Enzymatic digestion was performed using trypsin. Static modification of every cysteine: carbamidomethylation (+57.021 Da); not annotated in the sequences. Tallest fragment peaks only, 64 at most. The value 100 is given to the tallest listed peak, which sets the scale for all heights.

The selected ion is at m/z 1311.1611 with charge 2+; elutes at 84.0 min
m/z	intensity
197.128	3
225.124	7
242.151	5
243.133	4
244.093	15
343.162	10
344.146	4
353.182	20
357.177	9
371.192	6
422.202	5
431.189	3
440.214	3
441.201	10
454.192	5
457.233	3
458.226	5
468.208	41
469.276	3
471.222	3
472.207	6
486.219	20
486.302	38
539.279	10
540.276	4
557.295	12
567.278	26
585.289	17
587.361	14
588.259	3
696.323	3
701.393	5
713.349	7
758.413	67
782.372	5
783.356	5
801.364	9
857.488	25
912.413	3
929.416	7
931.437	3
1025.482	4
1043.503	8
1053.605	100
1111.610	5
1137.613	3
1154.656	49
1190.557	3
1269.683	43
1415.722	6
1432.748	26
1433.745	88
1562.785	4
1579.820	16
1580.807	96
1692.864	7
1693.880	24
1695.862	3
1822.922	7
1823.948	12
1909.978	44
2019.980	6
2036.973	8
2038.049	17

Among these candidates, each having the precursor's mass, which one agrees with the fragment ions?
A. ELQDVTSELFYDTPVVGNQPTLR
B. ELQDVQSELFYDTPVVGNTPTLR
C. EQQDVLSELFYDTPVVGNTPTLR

B
Series b and y, matched ions: 5 for A, 16 for B and 13 for C.

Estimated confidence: 99%
Peak assignments: 197.13 = int PV | 225.12 = b2-H2O | 242.15 = int LQ | 243.13 = b2 | 244.09 = int QD | 343.16 = int QDV | 353.18 = b3-H2O | 357.18 = int LQD | 371.19 = b3 | 458.23 = a4 | 468.21 = b4-H2O | 469.28 = y4-NH3 | 471.22 = int QDVQ | 486.22 = b4 | 486.30 = y4 | 557.30 = a5 | 567.28 = b5-H2O | 585.29 = b5 | 587.36 = y5 | 696.32 = b6-NH3 | 701.39 = y6 | 713.35 = b6 | 758.41 = y7 | 782.37 = b7-H2O | 783.36 = b7-NH3 | 857.49 = y8 | 929.42 = b8 | 1025.48 = b9-NH3 | 1053.61 = y10 | 1137.61 = y11-NH3 | 1154.66 = y11 | 1269.68 = y12 | 1415.72 = y13-NH3 | 1432.75 = y13 | 1562.79 = y14-NH3 | 1579.82 = y14 | 2019.98 = y18-NH3